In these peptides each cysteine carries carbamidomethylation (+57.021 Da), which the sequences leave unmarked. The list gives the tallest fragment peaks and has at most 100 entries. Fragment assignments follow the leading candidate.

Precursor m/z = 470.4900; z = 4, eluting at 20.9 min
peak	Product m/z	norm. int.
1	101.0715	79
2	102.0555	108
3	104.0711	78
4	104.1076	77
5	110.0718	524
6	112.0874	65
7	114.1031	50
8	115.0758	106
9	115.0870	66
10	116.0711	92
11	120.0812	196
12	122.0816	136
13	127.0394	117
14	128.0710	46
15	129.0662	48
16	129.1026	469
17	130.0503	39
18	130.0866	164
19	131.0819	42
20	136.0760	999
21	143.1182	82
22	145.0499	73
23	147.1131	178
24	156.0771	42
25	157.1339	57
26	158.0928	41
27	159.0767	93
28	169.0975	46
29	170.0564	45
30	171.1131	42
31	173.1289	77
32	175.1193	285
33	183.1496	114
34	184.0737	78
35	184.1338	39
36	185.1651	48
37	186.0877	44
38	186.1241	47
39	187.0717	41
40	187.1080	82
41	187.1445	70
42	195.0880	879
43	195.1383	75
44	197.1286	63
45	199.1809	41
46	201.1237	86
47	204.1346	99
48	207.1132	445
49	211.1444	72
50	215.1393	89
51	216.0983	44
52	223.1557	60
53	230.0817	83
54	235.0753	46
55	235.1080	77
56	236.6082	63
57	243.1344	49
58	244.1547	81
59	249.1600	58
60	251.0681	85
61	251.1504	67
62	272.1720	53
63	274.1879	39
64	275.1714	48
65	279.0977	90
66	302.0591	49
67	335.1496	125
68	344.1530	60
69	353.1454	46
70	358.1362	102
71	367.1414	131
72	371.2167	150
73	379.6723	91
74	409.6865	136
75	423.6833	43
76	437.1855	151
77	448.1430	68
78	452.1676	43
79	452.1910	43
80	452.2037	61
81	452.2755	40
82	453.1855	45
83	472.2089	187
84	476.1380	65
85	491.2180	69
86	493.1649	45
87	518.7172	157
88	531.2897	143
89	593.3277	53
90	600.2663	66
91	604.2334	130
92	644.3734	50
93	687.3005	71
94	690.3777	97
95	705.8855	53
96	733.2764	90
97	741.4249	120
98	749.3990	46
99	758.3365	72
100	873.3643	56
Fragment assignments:
147.1131 y1 +K
204.1346 y2 +G
275.1714 y3 +A
531.2897 y6 +ANA
644.3734 y7 +L
741.4249 y8 +P
371.2167 y8(2+)
593.3277 y12(2+)
705.8855 y15(2+) +GPA
749.3990 y16(2+) +S
235.1080 b2 +AY
129.1026 y1-H2O
130.0866 y1-NH3
186.1241 y2-H2O
187.1080 y2-NH3
207.1132 a2
110.0718 H immonium
136.0760 Y immonium
Match: AYM[+15.9949]SGPAHGIHPLANAAGK
Estimated confidence: 99%
Other candidates: none found
Chemical formula: C82H127N25O24S
Share of listed intensity explained: 34%
Bonds covered: 10 of 18
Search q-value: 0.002

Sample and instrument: Canvas samples extracted in GuHCl/TCEP/CAA/Tris at 80°C, LysC then trypsin digestion, C18 stage-tip cleanup; nanoLC C18 77 min gradient, DDA on Q Exactive HF (pilot top12, main top10) or Q Exactive HF-X. Recorded for this sample: material: painting ground layer (canvas). Proteolysis was carried out with trypsin. Fragmentation was carried out by HCD, with Q Exactive HF as the instrument.